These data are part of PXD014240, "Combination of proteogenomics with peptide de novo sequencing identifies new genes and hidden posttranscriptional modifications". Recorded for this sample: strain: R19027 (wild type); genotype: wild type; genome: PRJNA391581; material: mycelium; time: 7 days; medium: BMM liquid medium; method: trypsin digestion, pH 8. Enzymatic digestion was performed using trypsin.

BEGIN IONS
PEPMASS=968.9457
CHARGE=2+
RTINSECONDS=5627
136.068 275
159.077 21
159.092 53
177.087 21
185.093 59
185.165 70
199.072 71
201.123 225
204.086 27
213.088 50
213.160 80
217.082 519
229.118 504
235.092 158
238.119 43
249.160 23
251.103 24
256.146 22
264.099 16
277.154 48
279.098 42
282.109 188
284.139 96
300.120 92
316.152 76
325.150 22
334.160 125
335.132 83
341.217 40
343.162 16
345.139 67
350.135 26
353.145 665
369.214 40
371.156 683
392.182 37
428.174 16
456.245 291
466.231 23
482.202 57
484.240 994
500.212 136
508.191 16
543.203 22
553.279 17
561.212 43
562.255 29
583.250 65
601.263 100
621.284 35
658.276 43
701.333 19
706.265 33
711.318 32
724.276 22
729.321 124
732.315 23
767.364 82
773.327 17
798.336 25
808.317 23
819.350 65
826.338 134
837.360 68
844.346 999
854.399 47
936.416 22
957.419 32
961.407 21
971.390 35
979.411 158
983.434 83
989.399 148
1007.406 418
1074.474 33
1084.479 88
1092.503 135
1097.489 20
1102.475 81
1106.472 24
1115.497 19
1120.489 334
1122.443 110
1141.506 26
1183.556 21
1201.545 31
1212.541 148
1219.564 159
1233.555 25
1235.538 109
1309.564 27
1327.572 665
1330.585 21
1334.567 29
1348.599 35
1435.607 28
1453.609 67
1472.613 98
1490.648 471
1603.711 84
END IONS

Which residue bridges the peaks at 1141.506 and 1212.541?
Measured gap 71.035 versus residue mass 71.037: a match to alanine (A).

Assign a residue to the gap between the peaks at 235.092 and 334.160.
Gap of 99.068 observed, consistent with residue mass 99.068 for valine (V).

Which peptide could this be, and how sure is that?
DPSAIPWSETGADYIVES - firm

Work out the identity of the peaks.
ion	m/z
internal SA	159.077
imm. W	159.092
a2	185.093
internal IV-CO	185.165
internal VE-CO	201.123
b2	213.088
internal IV	213.160
y2-H2O	217.082
internal VE	229.118
y2	235.092
internal YI-CO	249.160
internal DY-CO	251.103
internal YI	277.154
internal DY	279.098
b3-H2O	282.109
internal PW	284.139
b3	300.120
y3-H2O	316.152
y3	334.160
a4	343.162
internal TGAD	345.139
internal ADY	350.135
b4-H2O	353.145
internal PSAI	369.214
b4	371.156
internal DYI	392.182
a5	456.245
b5-H2O	466.231
b5	484.240
internal PWSE	500.212
internal PWSETG	658.276
b7	767.364
b8	854.399
y9-H2O	936.416
b9	983.434
b10	1084.479
b11	1141.506
b12	1212.541
b13-H2O	1309.564
b13	1327.572
y13-H2O	1435.607
b14-H2O	1472.613
b14	1490.648
b15	1603.711